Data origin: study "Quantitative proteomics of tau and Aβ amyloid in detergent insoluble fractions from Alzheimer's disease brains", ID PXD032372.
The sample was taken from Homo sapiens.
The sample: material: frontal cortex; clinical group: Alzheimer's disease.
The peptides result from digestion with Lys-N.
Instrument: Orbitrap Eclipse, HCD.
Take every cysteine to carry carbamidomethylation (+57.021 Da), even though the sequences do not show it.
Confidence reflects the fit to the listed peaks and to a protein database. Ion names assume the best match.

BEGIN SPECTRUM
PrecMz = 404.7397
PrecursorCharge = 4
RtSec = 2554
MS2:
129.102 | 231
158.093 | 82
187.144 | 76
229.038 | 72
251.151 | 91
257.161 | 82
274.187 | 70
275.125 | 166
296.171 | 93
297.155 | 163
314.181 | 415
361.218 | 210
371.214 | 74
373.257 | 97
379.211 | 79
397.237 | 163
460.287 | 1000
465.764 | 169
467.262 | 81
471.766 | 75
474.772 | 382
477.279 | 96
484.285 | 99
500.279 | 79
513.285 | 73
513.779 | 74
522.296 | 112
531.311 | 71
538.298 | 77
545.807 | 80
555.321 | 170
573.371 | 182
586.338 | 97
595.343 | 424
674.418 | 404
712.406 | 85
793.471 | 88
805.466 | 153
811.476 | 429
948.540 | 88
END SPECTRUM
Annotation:
ion	m/z
internal IH	251.15
y2-NH3	257.16
y2	274.19
internal HH	275.13
b3-H2O	296.17
b3-NH3	297.16
b3	314.18
y3	373.26
internal GAIH	379.21
y4	460.29
y8-H2O^2	465.76
b5-NH3	467.26
b9^2	471.77
y8^2	474.77
b5	484.29
b10-H2O^2	513.29
b10-NH3^2	513.78
b10^2	522.30
y9^2	531.31
b6-NH3	538.30
b6	555.32
y5	573.37
y11-H2O^2	586.34
y11^2	595.34
y6	674.42
y7-H2O	793.47
b8	805.47
y7	811.48
y8	948.54
Assignment: KNALGAIHHTISVRV [confident, 99%]
Modified residues: none
Calculated monoisotopic mass: 1614.9318 Da
Precursor error: -1.3 ppm
Bonds covered: 11 of 14
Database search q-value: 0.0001
Measured neutral mass: 1614.930 Da
Residues the ladder does not order: K1-A3, R14-V15